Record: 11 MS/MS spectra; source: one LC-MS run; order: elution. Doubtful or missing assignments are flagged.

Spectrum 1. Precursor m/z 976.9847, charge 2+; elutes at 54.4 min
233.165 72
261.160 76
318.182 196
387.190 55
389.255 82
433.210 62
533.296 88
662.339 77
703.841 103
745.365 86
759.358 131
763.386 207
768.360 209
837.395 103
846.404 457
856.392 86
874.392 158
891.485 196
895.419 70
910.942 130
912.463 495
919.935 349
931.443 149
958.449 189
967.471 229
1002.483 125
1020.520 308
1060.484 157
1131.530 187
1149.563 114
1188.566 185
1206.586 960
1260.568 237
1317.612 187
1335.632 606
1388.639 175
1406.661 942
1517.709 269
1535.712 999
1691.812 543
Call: IFGVEAEGEEKTEKEEK picked at isotope +1 (secure)
Mods: none
Share of listed intensity explained: 78%
Fragment matches:
233.165,a2
261.160,b2
318.182,b3
387.190,y3-H2O
433.210,int. FGVE
533.296,y4
662.339,y5
703.841,y12++
759.358,y13-H2O++
763.386,y6
768.360,y13++
837.395,y15-H2O++
846.404,y15++
891.485,y7
910.942,y16-H2O++
919.935,y16++
967.471,p-H2O++
1020.520,y8
1149.563,y9
1188.566,y10-H2O
1206.586,y10
1317.612,y11-H2O
1335.632,y11
1406.661,y12
1517.709,y13-H2O
1535.712,y13
1691.812,y15

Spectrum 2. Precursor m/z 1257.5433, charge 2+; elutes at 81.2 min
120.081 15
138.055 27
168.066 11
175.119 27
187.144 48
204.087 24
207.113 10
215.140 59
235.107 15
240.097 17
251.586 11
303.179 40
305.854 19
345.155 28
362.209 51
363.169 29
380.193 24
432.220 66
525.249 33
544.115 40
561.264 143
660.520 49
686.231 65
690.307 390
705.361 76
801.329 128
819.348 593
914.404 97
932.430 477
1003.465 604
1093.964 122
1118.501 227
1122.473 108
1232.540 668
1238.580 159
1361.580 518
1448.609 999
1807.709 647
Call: TLFSQQDDESENDALEEEEQR picked at isotope +2 (secure)
Mods: none
Share of listed intensity explained: 88%
Fragment matches:
120.081,imm(F)
175.119,y1
187.144,a2
207.113,int. FS-CO
215.140,b2
235.107,int. FS
303.179,y2
345.155,int. FSQ-H2O
362.209,b3
363.169,int. FSQ
432.220,y3
561.264,y4
690.307,y5
705.361,b6
801.329,y6-H2O
819.348,y6
932.430,y7
1003.465,y8
1118.501,y9
1232.540,y10
1361.580,y11
1448.609,y12
1807.709,y15

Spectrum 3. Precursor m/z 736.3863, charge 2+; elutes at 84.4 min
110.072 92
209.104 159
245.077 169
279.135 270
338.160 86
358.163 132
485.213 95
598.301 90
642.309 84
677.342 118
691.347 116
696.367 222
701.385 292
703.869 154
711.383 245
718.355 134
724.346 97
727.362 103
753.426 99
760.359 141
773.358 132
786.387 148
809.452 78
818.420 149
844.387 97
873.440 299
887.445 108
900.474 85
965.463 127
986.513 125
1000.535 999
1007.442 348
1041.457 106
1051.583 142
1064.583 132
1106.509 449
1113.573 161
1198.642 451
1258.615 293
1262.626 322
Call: HAFEIIHLM(ox)TDK picked at isotope +1 (outside chance)
Fragment matches:
110.072,imm(H)
209.104,b2
338.160,b3-H2O
485.213,b4
598.301,b5
696.367,y6-CH4SO
703.869,p-CH4SO++
711.383,b6
727.362,p-NH3++
760.359,y6
809.452,y7-CH4SO
873.440,y7
1198.642,y10-CH4SO
1262.626,y10

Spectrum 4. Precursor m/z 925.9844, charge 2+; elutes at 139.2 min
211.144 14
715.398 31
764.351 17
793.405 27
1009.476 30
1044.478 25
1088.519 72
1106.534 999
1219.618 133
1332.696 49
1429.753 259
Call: LGYSPLLPSETETSLSR picked at isotope +1 (probable)
Mods: none
Share of listed intensity explained: 96%
Fragment matches:
211.144,int. PL
793.405,y7
1009.476,y9
1088.519,y10-H2O
1106.534,y10
1219.618,y11
1332.696,y12
1429.753,y13

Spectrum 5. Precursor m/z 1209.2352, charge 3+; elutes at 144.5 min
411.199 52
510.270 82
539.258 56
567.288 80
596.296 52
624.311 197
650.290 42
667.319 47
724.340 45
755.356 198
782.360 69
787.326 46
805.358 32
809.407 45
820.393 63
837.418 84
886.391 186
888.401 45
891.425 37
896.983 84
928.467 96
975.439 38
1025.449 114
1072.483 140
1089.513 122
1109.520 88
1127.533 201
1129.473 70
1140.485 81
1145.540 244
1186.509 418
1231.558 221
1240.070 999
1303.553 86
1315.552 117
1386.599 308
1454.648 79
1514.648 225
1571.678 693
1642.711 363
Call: GLGSGGVSTGDSGLPGQQQQGLAGGAAEGGWMMGPAHDK picked at isotope +2 (probable)
Mods: none
Share of listed intensity explained: 81%
Fragment matches:
411.199,b6-H2O
510.270,b7-H2O
539.258,int. PGQQQ
567.288,y5
624.311,y6
667.319,int. PGQQQQ
755.356,y7
886.391,y8
888.401,b11
975.439,b12
1072.483,y9
1127.533,b14-H2O
1129.473,y10
1145.540,b14
1186.509,y11
1231.558,y25-NH3++
1240.070,y25++
1315.552,y12
1386.599,y13
1454.648,y30++
1514.648,y15
1571.678,y16
1642.711,y17

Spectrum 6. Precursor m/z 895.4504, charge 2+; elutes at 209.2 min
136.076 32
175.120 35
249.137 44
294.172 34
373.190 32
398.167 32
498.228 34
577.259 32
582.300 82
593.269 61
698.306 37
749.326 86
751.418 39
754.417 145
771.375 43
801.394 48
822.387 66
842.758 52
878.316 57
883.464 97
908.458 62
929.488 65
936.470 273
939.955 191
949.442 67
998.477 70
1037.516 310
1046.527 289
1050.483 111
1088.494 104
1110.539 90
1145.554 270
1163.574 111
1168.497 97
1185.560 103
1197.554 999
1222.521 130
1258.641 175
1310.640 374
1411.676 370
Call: YTLTLC(cam)TGEVFEISR picked at isotope +1 (probable)
Mods: carbamidomethylation on C6
Share of listed intensity explained: 45%
Fragment matches:
136.076,imm(Y)
175.120,y1
936.470,y8
1037.516,y9
1197.554,y10
1310.640,y11
1411.676,y12

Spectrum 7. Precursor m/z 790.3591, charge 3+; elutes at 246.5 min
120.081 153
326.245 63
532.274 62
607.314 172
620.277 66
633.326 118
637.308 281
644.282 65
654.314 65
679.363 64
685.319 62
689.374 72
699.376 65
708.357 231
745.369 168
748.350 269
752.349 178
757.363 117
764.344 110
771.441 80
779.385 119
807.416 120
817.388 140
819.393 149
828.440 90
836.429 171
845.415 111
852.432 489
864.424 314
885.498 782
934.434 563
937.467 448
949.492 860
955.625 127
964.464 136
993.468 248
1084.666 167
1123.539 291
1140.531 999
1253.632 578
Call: ASDPEPNNC(cam)FLWTQAFLDDK picked at isotope +1 (probable)
Mods: carbamidomethylation on C9
Share of listed intensity explained: 18%
Fragment matches:
120.081,imm(F)
637.308,y5
708.357,y6
819.393,y7-NH3
836.429,y7
937.467,y8
1123.539,y9

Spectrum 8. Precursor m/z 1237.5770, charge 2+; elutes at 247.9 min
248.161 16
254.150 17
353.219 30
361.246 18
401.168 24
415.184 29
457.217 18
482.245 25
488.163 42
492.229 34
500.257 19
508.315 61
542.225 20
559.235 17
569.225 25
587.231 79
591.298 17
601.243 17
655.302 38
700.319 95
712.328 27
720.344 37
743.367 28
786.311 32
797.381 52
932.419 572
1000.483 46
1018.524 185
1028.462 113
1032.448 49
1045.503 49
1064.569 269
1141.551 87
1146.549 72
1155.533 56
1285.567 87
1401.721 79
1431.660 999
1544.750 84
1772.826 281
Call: DAVDGELPMLPGMTLPDEVTEDK picked at isotope +2 (probable)
Mods: none
Share of listed intensity explained: 63%
Fragment matches:
401.168,b4
415.184,int. DGEL
492.229,y4
500.257,int. PGMTL
559.235,a6
569.225,b6-H2O
587.231,b6
591.298,y5
700.319,b7
720.344,y6
932.419,y8
1045.503,y9
1146.549,y10
1431.660,y13
1544.750,y14
1772.826,y16

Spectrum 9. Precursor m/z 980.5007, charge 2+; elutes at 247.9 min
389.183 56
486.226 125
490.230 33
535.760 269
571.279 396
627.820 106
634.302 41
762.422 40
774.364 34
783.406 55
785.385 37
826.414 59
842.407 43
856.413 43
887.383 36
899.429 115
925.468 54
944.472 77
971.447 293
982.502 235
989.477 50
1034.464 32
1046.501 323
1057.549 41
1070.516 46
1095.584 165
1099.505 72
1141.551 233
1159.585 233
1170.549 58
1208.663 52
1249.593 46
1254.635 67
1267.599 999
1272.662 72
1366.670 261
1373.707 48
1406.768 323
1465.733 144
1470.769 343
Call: LGW(diox)TPTLLGYSM(ox)QGLFK (probable)
Mods: dioxidation on W3 and oxidation on M12
Precursor mass error: +2.9 ppm
Share of listed intensity explained: 36%
Fragment matches:
389.183,b3
490.230,b4
783.406,b7-H2O
826.414,y7
982.502,y9-CH4SO
989.477,y8
1046.501,y9
1095.584,y10-CH4SO
1159.585,y10
1208.663,y11-CH4SO
1272.662,y11
1373.707,y12
1406.768,y13-CH4SO
1470.769,y13

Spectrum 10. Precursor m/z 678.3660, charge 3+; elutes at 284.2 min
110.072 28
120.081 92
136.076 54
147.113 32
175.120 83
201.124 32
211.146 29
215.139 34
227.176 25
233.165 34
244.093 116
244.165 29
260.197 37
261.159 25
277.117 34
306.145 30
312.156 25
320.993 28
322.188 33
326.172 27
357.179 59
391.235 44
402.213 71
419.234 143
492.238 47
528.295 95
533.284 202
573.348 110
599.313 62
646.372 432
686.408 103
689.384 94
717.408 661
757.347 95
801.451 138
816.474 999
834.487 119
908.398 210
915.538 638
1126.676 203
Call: N(deam)QIYTTADPLVVAINPFR (probable) / NQ(deam)IYTTADPLVVAINPFR (outside chance)
The site of the modification is ambiguous.
Mods: deamidation on N1
Precursor mass error: +6.5 ppm
Share of listed intensity explained: 72%
Fragment matches, taking the likeliest candidate:
120.081,imm(F)
136.076,imm(Y)
175.120,y1
211.146,int. PL
244.093,b2
322.188,y2
326.172,int. DPL
357.179,b3
402.213,y3-NH3
419.234,y3
533.284,y4
646.372,y5
717.408,y6
816.474,y7
908.398,b8
915.538,y8

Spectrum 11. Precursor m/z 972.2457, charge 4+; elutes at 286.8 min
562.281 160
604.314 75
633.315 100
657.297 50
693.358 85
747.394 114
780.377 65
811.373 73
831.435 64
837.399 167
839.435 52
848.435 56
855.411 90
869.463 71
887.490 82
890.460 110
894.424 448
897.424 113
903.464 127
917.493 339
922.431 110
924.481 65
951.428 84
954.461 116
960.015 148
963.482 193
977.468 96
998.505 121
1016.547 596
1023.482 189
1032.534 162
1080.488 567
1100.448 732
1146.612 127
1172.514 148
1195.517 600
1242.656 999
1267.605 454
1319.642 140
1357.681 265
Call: FKEELQQLPQDPALAPLLASTAGASLDGEGGFAGGC(cam)LR picked at isotope +1 (favoured) / FKEELQQLPQ(deam)DPALAPLLASTAGASLDGEGGFAGGC(cam)LR (outside chance)
A deamidated peptide is hard to tell from a heavier isotope of the unmodified one.
Fragment matches, taking the likeliest candidate:
562.281,y5
633.315,y6
780.377,y7
837.399,y8
894.424,y9
903.464,b7
960.015,b17++
1016.547,b8
1023.482,y10
1080.488,y11
1195.517,y12

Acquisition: Organisms in this study: Homo sapiens and Toxoplasma gondii RH. Sample conditions: strain: RH AP2XII-1 mAID / AP2XI-2 mAID; material: infected human foreskin fibroblast cells; genotype: AP2XII-1 and AP2XI-2 conditional double knockdown (auxin-inducible degron); treatment: indole-3-acetic acid (AP2 depletion); time: 48 h; medium: DMEM with 10% fetal bovine serum. Digested with trypsin. Acquisition instrument: Q Exactive HF.